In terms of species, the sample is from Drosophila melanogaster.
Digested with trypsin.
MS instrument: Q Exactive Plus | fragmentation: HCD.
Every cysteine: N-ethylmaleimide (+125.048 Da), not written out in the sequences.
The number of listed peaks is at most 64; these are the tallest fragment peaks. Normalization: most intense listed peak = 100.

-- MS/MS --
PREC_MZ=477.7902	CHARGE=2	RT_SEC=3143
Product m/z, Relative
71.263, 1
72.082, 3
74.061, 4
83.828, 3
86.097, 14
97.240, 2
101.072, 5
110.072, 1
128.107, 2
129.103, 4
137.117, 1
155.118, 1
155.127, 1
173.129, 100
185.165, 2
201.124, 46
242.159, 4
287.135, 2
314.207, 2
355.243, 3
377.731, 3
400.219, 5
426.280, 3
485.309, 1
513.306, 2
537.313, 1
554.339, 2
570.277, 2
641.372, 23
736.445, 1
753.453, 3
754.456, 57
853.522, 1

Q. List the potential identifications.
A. TVISQALSK[Label:13C(6)15N(2)] [99%]

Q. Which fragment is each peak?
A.
imm. V	72.082
a1	74.061
imm. L/I	86.097
imm. Q	101.072
y1-H2O	137.117
y1	155.127
a2	173.129
b2	201.124
y2	242.159
internal-SQA	287.135
b3	314.207
y3	355.243
y7^2+	377.731
internal-ISQA	400.219
y4	426.280
y5-NH3	537.313
y5	554.339
y6	641.372
y7-H2O	736.445
y7	754.456
y8	853.522

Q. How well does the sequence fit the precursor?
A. m/z (calc) = 477.7891; error = +2.3 ppm.

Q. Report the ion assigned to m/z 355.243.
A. The m/z 355.243 peak is y3, meaning the last 3 residues (LSK), charge 1+.

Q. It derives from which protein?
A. V-type proton ATPase catalytic subunit A isoform 1 (Vha68-1, P48602), residues 254 to 262 (other genes whose proteins hold it: 2).